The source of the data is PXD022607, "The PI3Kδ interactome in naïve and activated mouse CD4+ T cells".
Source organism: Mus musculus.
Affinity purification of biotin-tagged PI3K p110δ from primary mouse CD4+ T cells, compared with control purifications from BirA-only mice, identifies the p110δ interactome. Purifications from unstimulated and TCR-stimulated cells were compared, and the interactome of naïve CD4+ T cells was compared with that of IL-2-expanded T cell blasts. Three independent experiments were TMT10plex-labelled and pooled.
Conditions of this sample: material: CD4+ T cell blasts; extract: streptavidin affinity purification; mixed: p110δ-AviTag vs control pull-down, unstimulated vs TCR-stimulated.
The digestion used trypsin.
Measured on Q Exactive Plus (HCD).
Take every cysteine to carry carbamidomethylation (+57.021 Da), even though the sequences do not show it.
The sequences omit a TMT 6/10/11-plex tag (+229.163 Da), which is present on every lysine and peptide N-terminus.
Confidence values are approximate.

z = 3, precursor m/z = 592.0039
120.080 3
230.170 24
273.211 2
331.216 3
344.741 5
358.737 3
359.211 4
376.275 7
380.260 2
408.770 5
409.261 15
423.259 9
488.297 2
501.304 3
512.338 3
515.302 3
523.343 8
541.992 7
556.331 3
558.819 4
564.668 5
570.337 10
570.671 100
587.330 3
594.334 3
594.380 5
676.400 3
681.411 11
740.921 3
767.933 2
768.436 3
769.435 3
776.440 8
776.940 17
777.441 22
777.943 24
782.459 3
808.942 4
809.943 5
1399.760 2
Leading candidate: EKEM(+15.99)TSAFK (firm)
PTMs: oxidation on M4
Chemical formula: C70[13C]12H135N14[15N]3O23S
Intensity explained: 51%
Cleavages seen: 8 of 8
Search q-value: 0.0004
Taxon: Mus musculus
Precursor neutral mass: 1772.990 Da
Labelled peaks: 376.275 = y1; 523.343 = y2; 594.380 = y3; 681.411 = y4; 782.459 = y5; 359.211 = b1; 358.737 = b2²⁺; 423.259 = b3²⁺; 331.216 = a1; 570.671 = precursor-CH4SO³⁺; 120.080 = F immonium; 230.170 = tag ion